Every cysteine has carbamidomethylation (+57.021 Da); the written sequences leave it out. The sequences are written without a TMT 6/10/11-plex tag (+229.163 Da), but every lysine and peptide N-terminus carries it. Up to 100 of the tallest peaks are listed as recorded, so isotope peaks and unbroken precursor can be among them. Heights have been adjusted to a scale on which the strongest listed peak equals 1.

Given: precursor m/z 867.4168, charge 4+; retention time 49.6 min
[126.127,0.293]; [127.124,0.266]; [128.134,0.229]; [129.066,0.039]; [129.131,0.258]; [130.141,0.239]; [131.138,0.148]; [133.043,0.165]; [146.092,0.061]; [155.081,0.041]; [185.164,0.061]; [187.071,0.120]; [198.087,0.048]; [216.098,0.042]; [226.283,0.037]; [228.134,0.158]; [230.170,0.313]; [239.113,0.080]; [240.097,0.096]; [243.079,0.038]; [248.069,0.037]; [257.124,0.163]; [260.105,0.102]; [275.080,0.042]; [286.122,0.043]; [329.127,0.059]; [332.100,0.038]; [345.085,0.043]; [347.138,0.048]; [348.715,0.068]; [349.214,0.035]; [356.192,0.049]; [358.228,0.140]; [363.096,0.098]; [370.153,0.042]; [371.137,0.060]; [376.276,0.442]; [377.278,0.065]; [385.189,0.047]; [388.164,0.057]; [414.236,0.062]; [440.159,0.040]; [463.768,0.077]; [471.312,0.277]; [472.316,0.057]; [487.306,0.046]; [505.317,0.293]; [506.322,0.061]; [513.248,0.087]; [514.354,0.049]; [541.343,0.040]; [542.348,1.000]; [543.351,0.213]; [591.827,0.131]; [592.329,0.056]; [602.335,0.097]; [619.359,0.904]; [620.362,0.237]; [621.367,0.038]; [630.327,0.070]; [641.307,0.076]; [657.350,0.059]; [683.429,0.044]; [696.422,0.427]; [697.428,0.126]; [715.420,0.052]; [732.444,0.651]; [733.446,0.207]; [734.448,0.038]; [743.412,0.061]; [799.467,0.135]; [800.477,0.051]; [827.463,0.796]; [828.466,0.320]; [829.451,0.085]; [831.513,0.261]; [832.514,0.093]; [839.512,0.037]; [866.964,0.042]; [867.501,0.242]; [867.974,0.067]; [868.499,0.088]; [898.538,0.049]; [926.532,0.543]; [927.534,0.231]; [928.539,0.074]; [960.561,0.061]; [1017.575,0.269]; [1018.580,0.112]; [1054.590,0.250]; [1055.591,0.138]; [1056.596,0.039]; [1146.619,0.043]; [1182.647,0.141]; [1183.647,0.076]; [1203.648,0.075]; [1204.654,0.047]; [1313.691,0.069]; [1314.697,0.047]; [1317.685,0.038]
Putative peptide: QLAPGMVQQMQSVCSDCNGEGEVINEK, firm, 99%
Mods: only the fixed ones; Molecular formula: C136[13C]8H238N38[15N]2O50S4; Calculated monoisotopic mass: 3465.6402 Da; Precursor error: -0.6 ppm; Intensity explained: 87%; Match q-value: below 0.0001
Peak assignments: 126.13: reporter ion, 127.12: reporter ion, 128.13: reporter ion, 129.13: reporter ion, 130.14: reporter ion, 131.14: reporter ion, 133.04: Imm-C(cam), 155.08: internal PG, 187.07: internal GE, 198.09: internal QS-18, 216.10: internal QS, 228.13: internal VQ, 230.17: intact tag, 248.07: internal CS, 257.12: internal QQ, 260.11: internal QM, 275.08: internal CN, 286.12: internal PGM, 329.13: internal MQS-18, 332.10: internal CNG, 345.09: internal CSD-18, 347.14: internal MQS, 356.19: internal VQQ, 358.23: b(1), 363.10: internal CSD, 376.28: y(1), 377.28: y(1) 13C, 385.19: internal PGMV, 388.16: internal QQM, 471.31: b(2), 472.32: b(2) 13C, 487.31: y(2)-18, 505.32: y(2), 506.32: y(2) 13C, 513.25: internal PGMVQ, 514.35: a(3), 542.35: b(3), 543.35: b(3) 13C, 619.36: y(3), 620.36: y(3) 13C, 621.37: y(3) 13C2, 641.31: internal PGMVQQ, 696.42: b(5), 697.43: b(5) 13C, 715.42: y(4)-17, 732.44: y(4), 733.45: y(4) 13C, 734.45: y(4) 13C2, 799.47: a(6), 800.48: a(6) 13C, 827.46: b(6), 828.47: b(6) 13C, 831.51: y(5), 832.51: y(5) 13C, 898.54: a(7), 926.53: b(7), 927.53: b(7) 13C, 928.54: b(7) 13C2, 960.56: y(6), 1017.58: y(7), 1018.58: y(7) 13C, 1054.59: b(8), 1055.59: b(8) 13C, 1056.60: b(8) 13C2, 1146.62: y(8), 1182.65: b(9), 1183.65: b(9) 13C, 1203.65: y(9), 1204.65: y(9) 13C, 1313.69: b(10), 1314.70: b(10) 13C, 1317.69: y(10)

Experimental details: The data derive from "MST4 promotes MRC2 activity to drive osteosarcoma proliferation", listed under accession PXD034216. This sample is of Homo sapiens origin. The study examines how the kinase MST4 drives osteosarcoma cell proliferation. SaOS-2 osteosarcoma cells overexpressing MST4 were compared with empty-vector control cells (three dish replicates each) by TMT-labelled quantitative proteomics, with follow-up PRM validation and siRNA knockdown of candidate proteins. Digestion of the proteins employed trypsin. Acquisition: HCD on Orbitrap Fusion.